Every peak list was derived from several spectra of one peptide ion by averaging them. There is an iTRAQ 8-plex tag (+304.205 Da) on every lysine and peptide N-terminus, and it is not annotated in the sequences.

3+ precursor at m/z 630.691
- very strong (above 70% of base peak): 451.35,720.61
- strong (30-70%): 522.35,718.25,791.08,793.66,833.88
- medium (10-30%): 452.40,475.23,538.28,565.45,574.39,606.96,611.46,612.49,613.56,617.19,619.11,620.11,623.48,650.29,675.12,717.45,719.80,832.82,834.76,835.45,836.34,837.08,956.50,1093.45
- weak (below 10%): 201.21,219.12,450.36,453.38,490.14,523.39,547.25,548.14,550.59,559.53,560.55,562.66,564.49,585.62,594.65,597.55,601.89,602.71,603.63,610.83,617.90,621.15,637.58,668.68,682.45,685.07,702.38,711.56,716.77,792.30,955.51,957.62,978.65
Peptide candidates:
1) AVVQFEDFQAK, confident, 99%
Mods: only the fixed ones
Theoretical neutral mass: 1889.0508 Da
Source protein: NAD-dependent malic enzyme 2, mitochondrial (NAD-ME2, Q8L7K9)
Protein positions: 273-283
Species: Arabidopsis thaliana
Order not fixed by the main ion series: A1-V2, F5-E6
Interpreted peaks: b10++ = 720.61 | y1+ = 451.35 | y2+ = 522.35 | y1+ 13C = 452.40 | b7+ = 1093.45 | y3+ = 650.29 | b2+ = 475.23 | b7-H2O++ = 538.28 | b3+ = 574.39 | b9++ = 685.07 | b7++ = 547.25 | b10-H2O++ = 711.56 | y7++ = 594.65 | b4+ = 702.38 | y2+ 13C = 523.39 | b6+ = 978.65

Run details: The material is from Arabidopsis thaliana. Fragmentation technique: CID. Fragment m/z values are accurate only to about 0.5.